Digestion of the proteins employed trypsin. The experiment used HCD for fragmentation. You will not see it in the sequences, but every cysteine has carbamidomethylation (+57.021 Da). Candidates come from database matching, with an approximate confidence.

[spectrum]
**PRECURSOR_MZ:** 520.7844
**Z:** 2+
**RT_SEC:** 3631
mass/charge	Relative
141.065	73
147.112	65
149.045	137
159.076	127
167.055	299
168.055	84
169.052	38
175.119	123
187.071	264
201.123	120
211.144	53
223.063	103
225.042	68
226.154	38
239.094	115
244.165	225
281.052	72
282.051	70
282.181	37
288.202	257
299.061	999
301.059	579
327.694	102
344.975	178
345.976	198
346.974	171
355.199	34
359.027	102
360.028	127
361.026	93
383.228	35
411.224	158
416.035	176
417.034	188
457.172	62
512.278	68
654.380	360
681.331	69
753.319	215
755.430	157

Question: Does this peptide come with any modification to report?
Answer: The answer is no.

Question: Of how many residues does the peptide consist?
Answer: Length: 10 residues.

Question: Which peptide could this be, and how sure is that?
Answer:
#1 GEVTPLAEPK (almost certain, 99%)

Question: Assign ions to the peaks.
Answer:
147.112,y(1)
159.076,a(2)
187.071,b(2)
226.154,y(2)-H2O
244.165,y(2)
282.181,PLA internal
327.694,y(6)++
355.199,y(3)-H2O
383.228,TPLA internal
411.224,PLAE internal
654.380,y(6)
755.430,y(7)

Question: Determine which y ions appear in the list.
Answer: y1, y2, y6 and y7.

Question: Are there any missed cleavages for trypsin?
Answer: None.

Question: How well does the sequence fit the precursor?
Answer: Referenced to the computed m/z of 520.7848, the error is -0.7 ppm.